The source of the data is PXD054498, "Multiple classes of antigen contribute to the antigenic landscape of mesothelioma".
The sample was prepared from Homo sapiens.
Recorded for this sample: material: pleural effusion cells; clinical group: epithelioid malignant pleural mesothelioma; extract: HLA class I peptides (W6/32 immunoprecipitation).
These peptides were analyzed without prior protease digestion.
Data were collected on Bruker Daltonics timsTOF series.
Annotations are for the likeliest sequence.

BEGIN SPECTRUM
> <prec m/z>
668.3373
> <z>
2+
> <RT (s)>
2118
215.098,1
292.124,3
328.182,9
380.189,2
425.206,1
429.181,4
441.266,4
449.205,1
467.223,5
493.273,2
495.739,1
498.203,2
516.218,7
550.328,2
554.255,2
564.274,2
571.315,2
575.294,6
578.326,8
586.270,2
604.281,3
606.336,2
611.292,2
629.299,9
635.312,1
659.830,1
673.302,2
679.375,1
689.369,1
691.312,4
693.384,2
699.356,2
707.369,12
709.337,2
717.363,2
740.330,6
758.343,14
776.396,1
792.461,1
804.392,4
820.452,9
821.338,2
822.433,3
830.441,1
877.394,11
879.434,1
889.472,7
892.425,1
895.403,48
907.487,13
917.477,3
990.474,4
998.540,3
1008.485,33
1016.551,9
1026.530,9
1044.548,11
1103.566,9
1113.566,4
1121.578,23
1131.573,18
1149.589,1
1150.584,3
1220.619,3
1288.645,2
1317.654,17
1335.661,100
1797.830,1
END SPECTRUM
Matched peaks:
292.124 y2
429.181 y3
516.218 y4
629.299 y5
758.343 y6
895.403 y7
1008.485 y8
1121.578 y9
1220.619 y10
215.098 b2
328.182 b3
441.266 b4
578.326 b5
707.369 b6
820.452 b7
907.487 b8
1044.548 b9
1131.573 b10
498.203 y4-H2O
611.292 y5-H2O
740.330 y6-H2O
877.394 y7-H2O
990.474 y8-H2O
495.739 y8-H2O++
1103.566 y9-H2O
689.369 b6-H2O
889.472 b8-H2O
1026.530 b9-H2O
1113.566 b10-H2O
550.328 a5
679.375 a6
792.461 a7
1016.551 a9
659.830 precursor-NH3++
1335.661 precursor
380.189 IHE internal
425.206 ISHS internal
467.223 HEIS internal
493.273 IIHE internal
Putative peptide: DVIIHEISHSW
Match confidence: secure
PTMs: none
Elemental formula: C61H90N16O18
Calculated monoisotopic mass: 1334.6619 Da
Mass error: -1.4 ppm
Share of listed intensity explained: 84%
Protein's organism: Homo sapiens
Observed mass: 1334.660 Da
Stretches of unproven order: none